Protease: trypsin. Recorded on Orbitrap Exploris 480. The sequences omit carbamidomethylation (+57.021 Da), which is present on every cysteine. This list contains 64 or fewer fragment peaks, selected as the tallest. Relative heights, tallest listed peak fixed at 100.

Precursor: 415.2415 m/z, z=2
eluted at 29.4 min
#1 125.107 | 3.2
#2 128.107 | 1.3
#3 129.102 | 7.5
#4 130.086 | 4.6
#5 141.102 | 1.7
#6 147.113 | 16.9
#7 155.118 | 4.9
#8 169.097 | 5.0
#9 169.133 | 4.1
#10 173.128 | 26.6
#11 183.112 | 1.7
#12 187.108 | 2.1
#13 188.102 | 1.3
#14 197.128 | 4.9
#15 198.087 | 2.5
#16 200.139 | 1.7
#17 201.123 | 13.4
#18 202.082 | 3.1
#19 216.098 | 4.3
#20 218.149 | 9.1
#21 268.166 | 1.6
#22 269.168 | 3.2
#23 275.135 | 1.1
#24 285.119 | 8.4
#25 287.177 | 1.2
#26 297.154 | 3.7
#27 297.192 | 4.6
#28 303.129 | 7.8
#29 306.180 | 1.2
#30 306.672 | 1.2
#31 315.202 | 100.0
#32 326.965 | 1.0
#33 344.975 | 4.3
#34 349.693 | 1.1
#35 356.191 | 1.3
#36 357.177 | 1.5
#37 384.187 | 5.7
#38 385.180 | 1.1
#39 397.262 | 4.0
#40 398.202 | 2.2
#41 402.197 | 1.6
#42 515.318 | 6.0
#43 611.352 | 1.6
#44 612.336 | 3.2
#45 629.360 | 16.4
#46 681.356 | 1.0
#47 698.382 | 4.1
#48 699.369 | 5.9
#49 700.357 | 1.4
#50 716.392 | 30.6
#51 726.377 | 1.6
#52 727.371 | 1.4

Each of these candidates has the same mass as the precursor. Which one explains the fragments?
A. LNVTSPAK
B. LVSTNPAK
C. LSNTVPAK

Choose C, LSNTVPAK. Tally of matched b and y ions: 5 for A, 5 for B and 8 for C.

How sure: almost certain
Peak labels: 147.113 is y1; 218.149 is y2; 315.202 is y3; 515.318 is y5; 629.360 is y6; 716.392 is y7; 201.123 is b2; 612.336 is b6; 129.102 is y1-H2O; 130.086 is y1-NH3; 200.139 is y2-H2O; 297.192 is y3-H2O; 611.352 is y6-H2O; 306.180 is y6-H2O++; 306.672 is y6-NH3++; 698.382 is y7-H2O; 699.369 is y7-NH3; 349.693 is y7-H2O++; 183.112 is b2-H2O; 297.154 is b3-H2O; 398.202 is b4-H2O; 173.128 is a2; 141.102 is PA-CO internal; 169.097 is PA internal; 169.133 is VP-CO internal; 188.102 is NT-CO internal; 197.128 is VP internal; 198.087 is NT-H2O internal; 202.082 is SN internal; 216.098 is NT internal; 268.166 is VPA internal; 285.119 is SNT-H2O internal; 303.129 is SNT internal; 402.197 is SNTV internal